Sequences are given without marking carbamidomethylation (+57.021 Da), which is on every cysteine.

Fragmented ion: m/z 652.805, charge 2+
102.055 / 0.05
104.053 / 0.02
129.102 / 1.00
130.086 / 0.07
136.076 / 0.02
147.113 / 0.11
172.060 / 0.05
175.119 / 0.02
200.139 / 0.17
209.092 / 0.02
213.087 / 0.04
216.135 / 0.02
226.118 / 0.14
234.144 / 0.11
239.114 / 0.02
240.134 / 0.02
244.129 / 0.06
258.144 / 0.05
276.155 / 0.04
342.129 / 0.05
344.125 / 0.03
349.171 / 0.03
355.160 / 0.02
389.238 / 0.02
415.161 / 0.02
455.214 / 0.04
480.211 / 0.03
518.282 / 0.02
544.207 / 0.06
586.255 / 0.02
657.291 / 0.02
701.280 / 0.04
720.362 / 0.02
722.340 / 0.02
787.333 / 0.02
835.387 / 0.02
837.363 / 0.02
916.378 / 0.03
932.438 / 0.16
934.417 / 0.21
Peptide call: (ac)-EAKPDELMDSK (prob. 99%)
Chemical formula: C54H89N13O22S
Monoisotopic mass: 1303.5966 Da
Intensity explained: 64%
Cleavages seen: 8 of 10
Protein: Vesicle-associated membrane protein-associated protein A (VAPA, Q9P0L0)
Order taken from the database: A2-K3, E6-L7
Peak labels: E immonium at 102.055, M immonium at 104.053, y1-H2O at 129.102, y1-NH3 at 130.086, y1 at 147.113, b1 at 172.060, y2-H2O at 216.135, y2 at 234.144, PDE internal at 342.129, y3 at 349.171, PDEL internal at 455.214, y4 at 480.211, PDELM internal at 586.255, PDELMD internal at 701.280, y6 at 722.340, y7 at 837.363, y8 at 934.417

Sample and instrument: The material is from Homo sapiens. Conditions of this sample: run type: fraction series; material: post-mortem brain tissue; clinical group: dementia; fraction: ERLIC fraction 14. The proteins were cleaved with trypsin. Fragmentation by HCD.